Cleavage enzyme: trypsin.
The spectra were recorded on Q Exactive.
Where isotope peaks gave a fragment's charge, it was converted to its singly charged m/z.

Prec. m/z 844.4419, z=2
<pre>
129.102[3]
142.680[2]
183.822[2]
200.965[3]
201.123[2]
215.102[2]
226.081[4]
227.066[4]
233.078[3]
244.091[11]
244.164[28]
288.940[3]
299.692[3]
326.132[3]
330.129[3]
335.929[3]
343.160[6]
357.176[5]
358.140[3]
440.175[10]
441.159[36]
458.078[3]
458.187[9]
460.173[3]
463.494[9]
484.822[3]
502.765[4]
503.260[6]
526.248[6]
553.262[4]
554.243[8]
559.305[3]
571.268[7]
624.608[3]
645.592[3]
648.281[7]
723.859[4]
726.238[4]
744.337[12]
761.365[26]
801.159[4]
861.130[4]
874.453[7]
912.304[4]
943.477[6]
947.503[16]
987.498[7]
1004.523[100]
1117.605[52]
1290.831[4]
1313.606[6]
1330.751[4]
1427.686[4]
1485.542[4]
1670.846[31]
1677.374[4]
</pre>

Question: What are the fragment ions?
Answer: 244.164: y2 +PK | 947.503: y8 | 1004.523: y9 +G | 502.765: y9^2 | 1117.605: y10 +L | 559.305: y10^2 | 244.091: b2 +QD | 343.160: b3 +V | 458.187: b4 +D | 571.268: b5 +L | 129.102: y1-H2O | 987.498: y9-NH3 | 226.081: b2-H2O | 227.066: b2-NH3 | 326.132: b3-NH3 | 440.175: b4-H2O | 441.159: b4-NH3 | 553.262: b5-H2O | 554.243: b5-NH3 | 1313.606: b12-H2O | 1427.686: b13-NH3 | 215.102: DV internal | 330.129: DVD internal

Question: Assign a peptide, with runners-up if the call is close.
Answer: QDVDLLGPNNQHLPK (prob. 99%)

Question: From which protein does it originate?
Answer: Emb2734 (AXX17_At5g19740, A0A178UQ41), residues 1042 to 1056 (other genes whose proteins hold it: 1).

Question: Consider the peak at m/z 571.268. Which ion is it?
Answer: m/z 571.268 is b5: the first 5 residues (QDVDL), charge 1+.

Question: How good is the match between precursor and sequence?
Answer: Against the calculated m/z of 844.4417, the error is +0.2 ppm.